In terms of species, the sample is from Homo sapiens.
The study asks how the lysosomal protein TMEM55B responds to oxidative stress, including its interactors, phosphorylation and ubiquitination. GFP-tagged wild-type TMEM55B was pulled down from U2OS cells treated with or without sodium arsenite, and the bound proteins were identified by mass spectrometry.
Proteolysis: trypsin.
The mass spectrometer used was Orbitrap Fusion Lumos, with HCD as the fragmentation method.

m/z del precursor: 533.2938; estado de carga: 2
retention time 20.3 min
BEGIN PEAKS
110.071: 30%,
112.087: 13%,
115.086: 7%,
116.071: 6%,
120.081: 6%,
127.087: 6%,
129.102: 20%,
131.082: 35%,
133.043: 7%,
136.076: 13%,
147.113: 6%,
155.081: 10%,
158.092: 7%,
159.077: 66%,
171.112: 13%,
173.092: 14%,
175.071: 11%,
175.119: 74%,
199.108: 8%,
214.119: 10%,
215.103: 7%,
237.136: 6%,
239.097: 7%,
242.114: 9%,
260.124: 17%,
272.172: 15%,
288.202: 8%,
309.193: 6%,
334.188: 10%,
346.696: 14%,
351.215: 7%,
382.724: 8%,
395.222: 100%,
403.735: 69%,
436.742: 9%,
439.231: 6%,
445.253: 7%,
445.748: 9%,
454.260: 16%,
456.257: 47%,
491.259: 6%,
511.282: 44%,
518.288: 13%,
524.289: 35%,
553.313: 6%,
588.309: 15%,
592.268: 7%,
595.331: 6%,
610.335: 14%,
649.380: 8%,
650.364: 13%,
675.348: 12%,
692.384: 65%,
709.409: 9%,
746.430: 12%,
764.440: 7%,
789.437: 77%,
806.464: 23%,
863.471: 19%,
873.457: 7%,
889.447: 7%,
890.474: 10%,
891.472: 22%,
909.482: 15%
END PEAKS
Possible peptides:
  SATPPRPPSR [99%]
Modified residues: none
Precursor error: +0.3 ppm
Explained intensity: 69%
Backbone bonds with an ion: 5 of 9
Organism: Homo sapiens
Precursor neutral mass: 1064.573 Da
Residues the ladder does not order: S1-A2, P5-R6, P7-S9
Fragment ions:
112.087  imm R-NH3
131.082  a(2)
155.081  int AT-H2O
158.092  y(1)-NH3
159.077  b(2)
171.112  int TP-CO
173.092  int AT
175.119  y(1)
199.108  int TP
242.114  b(3)-H2O
260.124  b(3)
346.696  y(6)-NH3²⁺
351.215  int PPR
395.222  y(7)-NH3²⁺
403.735  y(7)²⁺
439.231  y(4)-NH3
445.253  y(8)-H2O²⁺
445.748  y(8)-NH3²⁺
454.260  y(8)²⁺
456.257  y(4)
524.289  precursor-H2O²⁺
595.331  y(5)-NH3
610.335  b(6)
692.384  y(6)-NH3
709.409  y(6)
789.437  y(7)-NH3
806.464  y(7)
863.471  a(9)
873.457  b(9)-H2O
891.472  b(9)